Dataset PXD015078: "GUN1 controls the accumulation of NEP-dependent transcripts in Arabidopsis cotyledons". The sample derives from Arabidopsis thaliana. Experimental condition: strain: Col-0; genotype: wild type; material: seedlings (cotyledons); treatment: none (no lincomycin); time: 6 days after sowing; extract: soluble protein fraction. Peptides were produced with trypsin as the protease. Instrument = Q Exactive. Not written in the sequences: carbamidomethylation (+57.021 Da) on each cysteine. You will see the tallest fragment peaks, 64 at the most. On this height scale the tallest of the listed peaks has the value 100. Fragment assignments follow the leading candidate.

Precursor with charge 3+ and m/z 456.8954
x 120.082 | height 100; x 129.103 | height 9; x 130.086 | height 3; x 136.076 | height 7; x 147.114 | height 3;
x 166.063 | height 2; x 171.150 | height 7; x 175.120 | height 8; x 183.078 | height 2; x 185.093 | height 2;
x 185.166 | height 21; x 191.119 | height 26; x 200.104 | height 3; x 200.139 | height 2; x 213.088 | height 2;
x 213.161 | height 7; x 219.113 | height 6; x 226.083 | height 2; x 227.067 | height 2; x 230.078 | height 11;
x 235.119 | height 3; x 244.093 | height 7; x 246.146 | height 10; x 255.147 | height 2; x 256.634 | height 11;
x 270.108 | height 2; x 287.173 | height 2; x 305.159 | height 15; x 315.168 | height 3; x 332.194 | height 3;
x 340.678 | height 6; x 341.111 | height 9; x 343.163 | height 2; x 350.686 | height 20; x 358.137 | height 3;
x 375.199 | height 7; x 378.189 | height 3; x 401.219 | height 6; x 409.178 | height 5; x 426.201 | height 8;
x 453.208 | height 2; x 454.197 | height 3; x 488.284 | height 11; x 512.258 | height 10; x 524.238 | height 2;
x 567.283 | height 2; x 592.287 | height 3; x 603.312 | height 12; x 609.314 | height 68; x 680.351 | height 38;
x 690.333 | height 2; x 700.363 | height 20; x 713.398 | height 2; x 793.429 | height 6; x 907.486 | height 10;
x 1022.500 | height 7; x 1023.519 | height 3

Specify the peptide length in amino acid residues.
It contains 12 residues.

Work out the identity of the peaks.
m/z 175.120: y1
m/z 375.199: y3
m/z 512.258: y4
m/z 256.634: y4²⁺
m/z 609.314: y5
m/z 305.159: y5²⁺
m/z 680.351: y6
m/z 340.678: y6²⁺
m/z 793.429: y7
m/z 907.486: y8
m/z 1022.500: y9
m/z 219.113: b2
m/z 592.287: y5-NH3
m/z 191.119: a2
m/z 200.104: internal AQ
m/z 230.078: internal DN
m/z 235.119: internal PH
m/z 244.093: internal QD
m/z 343.163: internal DNI
m/z 358.137: internal QDN
m/z 120.082: imm F

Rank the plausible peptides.
  FAQDNIAPHAER: 0.99

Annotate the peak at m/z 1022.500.
The signal at m/z 1022.500 corresponds to y9, namely the last 9 residues (DNIAPHAER), charge 1+.

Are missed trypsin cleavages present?
Missed cleavages: none.